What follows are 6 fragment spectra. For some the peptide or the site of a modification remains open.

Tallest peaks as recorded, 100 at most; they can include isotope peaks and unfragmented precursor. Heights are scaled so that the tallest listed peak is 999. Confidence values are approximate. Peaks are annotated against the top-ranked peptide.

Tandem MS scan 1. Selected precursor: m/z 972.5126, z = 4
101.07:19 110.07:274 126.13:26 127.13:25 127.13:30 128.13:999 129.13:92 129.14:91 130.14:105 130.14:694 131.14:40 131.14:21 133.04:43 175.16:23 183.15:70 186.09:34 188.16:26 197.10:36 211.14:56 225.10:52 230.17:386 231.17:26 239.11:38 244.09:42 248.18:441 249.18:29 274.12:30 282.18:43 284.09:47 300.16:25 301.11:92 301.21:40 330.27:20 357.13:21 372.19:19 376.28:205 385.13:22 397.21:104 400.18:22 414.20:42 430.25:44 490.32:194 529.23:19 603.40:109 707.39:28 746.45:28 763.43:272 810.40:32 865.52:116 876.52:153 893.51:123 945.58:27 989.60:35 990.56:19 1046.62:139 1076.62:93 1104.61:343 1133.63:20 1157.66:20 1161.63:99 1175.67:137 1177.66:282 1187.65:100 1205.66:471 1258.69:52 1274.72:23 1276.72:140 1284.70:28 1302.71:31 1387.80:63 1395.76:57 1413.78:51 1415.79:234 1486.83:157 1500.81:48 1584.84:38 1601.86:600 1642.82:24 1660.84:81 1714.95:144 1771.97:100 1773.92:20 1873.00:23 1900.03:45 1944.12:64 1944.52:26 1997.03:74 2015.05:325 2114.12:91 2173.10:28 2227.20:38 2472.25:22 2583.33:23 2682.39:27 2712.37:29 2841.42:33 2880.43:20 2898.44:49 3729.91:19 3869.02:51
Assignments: none made
Sequence: no reliable match

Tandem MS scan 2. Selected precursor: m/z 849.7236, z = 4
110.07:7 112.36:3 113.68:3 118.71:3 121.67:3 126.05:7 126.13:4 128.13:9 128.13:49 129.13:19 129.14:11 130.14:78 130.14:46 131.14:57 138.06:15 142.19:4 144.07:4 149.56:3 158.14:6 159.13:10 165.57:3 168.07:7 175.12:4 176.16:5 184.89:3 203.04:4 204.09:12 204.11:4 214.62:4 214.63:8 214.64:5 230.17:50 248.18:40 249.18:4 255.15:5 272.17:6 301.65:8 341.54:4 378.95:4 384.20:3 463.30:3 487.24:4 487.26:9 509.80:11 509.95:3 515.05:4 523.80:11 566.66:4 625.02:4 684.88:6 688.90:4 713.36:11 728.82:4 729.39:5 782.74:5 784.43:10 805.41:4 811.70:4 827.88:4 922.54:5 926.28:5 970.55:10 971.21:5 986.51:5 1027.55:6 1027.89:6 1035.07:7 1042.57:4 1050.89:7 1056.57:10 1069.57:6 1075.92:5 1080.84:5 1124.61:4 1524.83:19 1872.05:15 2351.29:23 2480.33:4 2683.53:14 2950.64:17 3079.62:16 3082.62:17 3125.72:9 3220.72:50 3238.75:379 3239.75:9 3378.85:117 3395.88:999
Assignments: 175.12 y1 +R; 272.17 y2 +P; 487.26 y4 +SQ; 713.36 y6 +PE; 1524.83 y12; 2950.64 y22; 523.80 b6++; 729.39 b10++; 1872.05 b12 +GK[TMT6plex]; 2683.53 b18; 970.55 b20+++ +PE; 255.15 y2-NH3; 3395.88 precursor; 230.17 whole tag; 126.13 reporter; 128.13 reporter; 128.13 reporter; 129.13 reporter; 129.14 reporter; 130.14 reporter; 130.14 reporter; 131.14 reporter
Sequence: [TMT6plex]-SEGEGK[TMT6plex]PQGEGK[TMT6plex]PASQAK[TMT6plex]PESQPR (90%)
Precursor error: +1.1 ppm | Explained intensity: 60% | Species: Homo sapiens

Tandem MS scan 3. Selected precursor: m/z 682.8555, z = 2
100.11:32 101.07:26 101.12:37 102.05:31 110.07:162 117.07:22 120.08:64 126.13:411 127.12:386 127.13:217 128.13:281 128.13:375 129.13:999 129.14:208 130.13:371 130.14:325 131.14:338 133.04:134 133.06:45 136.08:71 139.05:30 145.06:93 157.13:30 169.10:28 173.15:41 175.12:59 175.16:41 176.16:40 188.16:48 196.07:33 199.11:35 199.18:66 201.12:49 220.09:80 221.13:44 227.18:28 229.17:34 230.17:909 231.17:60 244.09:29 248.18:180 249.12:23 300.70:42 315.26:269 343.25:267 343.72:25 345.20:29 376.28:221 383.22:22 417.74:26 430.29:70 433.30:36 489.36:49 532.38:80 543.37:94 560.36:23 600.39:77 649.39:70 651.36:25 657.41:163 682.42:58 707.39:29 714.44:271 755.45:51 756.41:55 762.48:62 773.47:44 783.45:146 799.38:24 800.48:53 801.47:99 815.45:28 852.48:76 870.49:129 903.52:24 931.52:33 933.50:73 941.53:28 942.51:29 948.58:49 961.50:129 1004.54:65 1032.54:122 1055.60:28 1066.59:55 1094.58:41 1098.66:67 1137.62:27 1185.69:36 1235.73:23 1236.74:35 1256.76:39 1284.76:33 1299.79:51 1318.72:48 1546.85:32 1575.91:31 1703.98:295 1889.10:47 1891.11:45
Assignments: none made
Sequence: none found

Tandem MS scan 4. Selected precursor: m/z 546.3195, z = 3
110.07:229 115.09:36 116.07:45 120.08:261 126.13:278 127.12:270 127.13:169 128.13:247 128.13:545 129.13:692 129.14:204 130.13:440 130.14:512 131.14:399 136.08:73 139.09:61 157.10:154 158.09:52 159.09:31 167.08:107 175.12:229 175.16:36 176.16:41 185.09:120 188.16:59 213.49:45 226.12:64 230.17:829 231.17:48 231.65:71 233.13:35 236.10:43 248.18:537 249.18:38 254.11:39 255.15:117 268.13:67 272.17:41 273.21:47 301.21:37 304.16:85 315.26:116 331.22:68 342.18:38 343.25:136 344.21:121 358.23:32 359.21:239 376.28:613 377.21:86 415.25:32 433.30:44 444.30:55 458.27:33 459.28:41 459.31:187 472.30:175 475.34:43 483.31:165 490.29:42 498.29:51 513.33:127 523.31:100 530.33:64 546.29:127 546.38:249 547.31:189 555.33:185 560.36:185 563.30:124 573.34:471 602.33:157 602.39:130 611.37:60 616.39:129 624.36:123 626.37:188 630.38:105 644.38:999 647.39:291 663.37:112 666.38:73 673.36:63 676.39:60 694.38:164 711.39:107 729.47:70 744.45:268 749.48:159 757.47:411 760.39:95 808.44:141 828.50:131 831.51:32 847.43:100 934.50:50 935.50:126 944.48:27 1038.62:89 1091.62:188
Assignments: none made
Sequence: unidentified

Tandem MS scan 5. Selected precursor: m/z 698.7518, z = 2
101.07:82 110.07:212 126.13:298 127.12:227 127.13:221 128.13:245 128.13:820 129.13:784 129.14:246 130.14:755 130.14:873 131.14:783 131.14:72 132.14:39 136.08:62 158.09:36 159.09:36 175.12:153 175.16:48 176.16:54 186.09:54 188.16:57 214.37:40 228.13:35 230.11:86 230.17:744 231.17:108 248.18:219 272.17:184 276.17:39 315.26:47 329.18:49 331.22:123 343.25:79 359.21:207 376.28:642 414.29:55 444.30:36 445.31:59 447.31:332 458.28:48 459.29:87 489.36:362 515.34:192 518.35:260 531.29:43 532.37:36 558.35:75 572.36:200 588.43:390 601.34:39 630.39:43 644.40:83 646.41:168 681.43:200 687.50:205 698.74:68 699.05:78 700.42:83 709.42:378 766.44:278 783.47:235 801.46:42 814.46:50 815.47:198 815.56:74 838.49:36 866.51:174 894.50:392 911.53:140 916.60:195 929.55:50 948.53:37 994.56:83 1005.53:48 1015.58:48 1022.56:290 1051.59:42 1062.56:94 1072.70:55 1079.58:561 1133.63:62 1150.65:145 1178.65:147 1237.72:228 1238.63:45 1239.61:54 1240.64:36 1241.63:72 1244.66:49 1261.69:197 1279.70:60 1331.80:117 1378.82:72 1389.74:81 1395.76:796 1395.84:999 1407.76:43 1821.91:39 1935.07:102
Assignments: none made
Sequence: not identified

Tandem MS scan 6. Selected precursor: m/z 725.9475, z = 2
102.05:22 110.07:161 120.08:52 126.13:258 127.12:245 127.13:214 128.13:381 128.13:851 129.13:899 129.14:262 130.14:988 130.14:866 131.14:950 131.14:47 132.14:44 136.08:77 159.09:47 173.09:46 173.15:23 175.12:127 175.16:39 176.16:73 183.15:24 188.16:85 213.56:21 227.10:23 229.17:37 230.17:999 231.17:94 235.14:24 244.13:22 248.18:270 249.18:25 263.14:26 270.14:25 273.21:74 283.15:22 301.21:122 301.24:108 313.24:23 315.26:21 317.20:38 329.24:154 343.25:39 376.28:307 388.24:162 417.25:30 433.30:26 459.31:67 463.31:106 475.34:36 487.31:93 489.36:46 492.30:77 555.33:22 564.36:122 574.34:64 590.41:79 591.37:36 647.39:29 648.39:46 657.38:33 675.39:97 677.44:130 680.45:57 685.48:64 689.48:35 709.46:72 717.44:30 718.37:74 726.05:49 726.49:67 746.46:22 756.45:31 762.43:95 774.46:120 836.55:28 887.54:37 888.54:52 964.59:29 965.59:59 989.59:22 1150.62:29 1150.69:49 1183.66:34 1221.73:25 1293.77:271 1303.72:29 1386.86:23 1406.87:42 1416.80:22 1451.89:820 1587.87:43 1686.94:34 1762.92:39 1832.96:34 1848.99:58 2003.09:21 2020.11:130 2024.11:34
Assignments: 376.28 y1 +K[TMT6plex]; 489.36 y2 +L; 590.41 y3 +T; 677.44 y4 +S; 964.59 y7 +STV; 487.31 b2 +[TMT6plex]-K[Acetyl]S; 574.34 b3 +S; 675.39 b4 +T; 774.46 b5 +V; 657.38 b4-H2O; 756.45 b5-H2O; 459.31 a2; 647.39 a4; 746.46 a5; 230.17 whole tag; 126.13 reporter; 127.12 reporter; 127.13 reporter; 128.13 reporter; 128.13 reporter; 129.13 reporter; 129.14 reporter; 130.14 reporter; 130.14 reporter; 131.14 reporter; 131.14 reporter; 132.14 reporter isotope; 231.17 whole tag isotope
Sequence: [TMT6plex]-K[Acetyl]SSTVSTLK[TMT6plex] (98%)
Precursor error: -0.3 ppm | Explained intensity: 62% | Species: Homo sapiens

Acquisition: Origin (species): Homo sapiens. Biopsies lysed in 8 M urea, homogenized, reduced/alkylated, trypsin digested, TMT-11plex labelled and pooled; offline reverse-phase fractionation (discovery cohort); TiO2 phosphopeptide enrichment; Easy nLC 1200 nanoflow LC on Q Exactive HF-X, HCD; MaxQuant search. The peptides result from digestion with trypsin. Recorded on Q Exactive HF-X. Fragments with a clear isotope pattern were recalculated as singly charged ions.